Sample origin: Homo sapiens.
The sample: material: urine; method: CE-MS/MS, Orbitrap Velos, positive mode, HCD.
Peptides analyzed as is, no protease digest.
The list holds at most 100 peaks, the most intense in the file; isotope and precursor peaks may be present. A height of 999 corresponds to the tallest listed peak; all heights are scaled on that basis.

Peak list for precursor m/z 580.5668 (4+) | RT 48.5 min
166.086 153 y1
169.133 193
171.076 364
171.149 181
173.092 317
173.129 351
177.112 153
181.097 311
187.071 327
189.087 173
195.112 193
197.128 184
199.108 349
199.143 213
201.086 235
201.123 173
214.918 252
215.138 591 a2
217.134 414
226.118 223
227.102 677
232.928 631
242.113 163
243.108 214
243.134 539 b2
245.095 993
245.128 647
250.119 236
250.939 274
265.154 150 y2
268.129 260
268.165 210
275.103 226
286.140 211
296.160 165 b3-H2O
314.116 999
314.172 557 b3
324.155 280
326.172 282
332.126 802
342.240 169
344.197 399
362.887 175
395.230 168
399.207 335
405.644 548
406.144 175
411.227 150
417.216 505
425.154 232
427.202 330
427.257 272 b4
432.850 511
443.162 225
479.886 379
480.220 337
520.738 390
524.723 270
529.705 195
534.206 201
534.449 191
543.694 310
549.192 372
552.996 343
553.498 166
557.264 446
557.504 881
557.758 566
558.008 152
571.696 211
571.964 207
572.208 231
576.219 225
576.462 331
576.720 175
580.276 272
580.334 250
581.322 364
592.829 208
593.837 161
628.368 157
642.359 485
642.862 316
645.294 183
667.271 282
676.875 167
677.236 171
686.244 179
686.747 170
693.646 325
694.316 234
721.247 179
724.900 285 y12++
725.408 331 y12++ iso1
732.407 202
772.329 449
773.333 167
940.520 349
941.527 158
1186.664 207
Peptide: LEAIPM[Oxidation]SIPPEVKFNKPFVF - 90%
Calculated monoisotopic mass: 2318.2385 Da
Share of listed intensity explained: 10%
Bond coverage: 6 of 19
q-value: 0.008
Source protein: Alpha-1-antitrypsin (SERPINA1, P01009)
Taxon: Homo sapiens